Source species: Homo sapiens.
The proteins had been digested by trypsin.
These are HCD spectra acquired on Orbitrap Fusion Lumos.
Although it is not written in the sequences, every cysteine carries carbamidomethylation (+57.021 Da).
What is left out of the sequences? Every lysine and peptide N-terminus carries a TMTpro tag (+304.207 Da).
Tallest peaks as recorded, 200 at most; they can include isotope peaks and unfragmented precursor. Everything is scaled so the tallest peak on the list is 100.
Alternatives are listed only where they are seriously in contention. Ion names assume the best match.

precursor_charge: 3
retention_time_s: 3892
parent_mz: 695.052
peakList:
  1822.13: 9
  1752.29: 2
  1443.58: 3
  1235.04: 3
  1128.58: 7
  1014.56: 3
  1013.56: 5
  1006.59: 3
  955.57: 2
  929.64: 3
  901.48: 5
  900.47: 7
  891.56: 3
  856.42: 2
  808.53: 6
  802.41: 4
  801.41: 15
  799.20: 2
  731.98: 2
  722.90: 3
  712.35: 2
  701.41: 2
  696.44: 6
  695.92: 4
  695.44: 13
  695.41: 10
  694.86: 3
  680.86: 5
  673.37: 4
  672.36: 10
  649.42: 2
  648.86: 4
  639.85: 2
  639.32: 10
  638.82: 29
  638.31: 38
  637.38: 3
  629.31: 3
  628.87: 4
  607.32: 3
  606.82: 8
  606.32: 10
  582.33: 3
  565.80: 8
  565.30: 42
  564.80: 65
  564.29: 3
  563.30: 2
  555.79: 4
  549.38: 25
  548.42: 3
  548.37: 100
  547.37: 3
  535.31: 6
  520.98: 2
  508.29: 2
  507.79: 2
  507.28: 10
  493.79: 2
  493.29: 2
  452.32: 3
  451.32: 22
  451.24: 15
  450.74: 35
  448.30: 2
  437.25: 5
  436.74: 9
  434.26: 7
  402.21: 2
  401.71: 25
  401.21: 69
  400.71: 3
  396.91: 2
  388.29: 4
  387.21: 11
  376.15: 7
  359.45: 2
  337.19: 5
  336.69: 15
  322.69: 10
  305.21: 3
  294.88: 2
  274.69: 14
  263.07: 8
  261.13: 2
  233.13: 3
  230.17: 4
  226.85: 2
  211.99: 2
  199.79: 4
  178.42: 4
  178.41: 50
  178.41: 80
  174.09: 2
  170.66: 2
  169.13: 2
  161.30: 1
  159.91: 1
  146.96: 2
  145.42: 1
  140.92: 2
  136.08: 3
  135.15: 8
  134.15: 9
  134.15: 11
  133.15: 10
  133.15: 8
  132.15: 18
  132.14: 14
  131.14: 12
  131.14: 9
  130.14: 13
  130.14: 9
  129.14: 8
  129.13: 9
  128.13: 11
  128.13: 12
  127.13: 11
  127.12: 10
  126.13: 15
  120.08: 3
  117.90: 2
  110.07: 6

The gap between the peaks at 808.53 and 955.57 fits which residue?
Difference 147.04, in line with methionine (M) with oxidation (residue mass 147.04).

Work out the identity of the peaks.
y1 +K	451.32
y2 +P	548.37
y2^2	274.69
y4 +LF	808.53
y5 +M[+15.9949]	955.57
b1 +E	434.26
b2 +T	535.31
b3 +H	672.36
b3^2	336.69
b4 +E	801.41
b4^2	401.21
b5 +V	900.47
b5^2	450.74
b6 +L	1013.56
b6^2	507.28
b7 +D	1128.58
b7^2	564.80
b8^2 +M[+15.9949]	638.31
y5-CH4SO	891.56
y6-CH4SO	1006.59
b7-H2O^2	555.79
b8-H2O^2	629.31
internal-M[+15.9949]L-CO	233.13
internal-M[+15.9949]L	261.13
internal-DM[+15.9949]	263.07
internal-LDM[+15.9949]	376.15
immonium H	110.07
immonium F	120.08
cleaved tag	305.21
tag reporter	126.13
tag reporter	127.12
tag reporter	127.13
tag reporter	128.13
tag reporter	128.13
tag reporter	129.13
tag reporter	129.14
tag reporter	130.14
tag reporter	130.14
tag reporter	131.14
tag reporter	131.14
tag reporter	132.14
tag reporter	132.15
tag reporter	133.15
tag reporter	133.15
tag reporter	134.15
tag reporter	134.15
tag reporter	135.15
b3^2+i	337.19
b4^2+i	401.71
b4^2+2i	402.21
b5^2+i	451.24
y1+i	452.32
b6^2+i	507.79
b6^2+2i	508.29
y2+i	549.38
b7^2+i	565.30
b7^2+2i	565.80
b8^2+i	638.82
b8^2+2i	639.32
b3+i	673.37
b4+i	802.41
b5+i	901.48
b6+i	1014.56

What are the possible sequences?
ETHEVLDM[+15.9949]LFPK, probability 99%

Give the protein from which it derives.
RUS family member 1 (RUSF1, Q96GQ5), residues 422 to 433.

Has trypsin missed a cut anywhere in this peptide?
Missed cleavages: none.

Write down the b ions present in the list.
b1, b2, b3, b4, b5, b6, b7 and b8.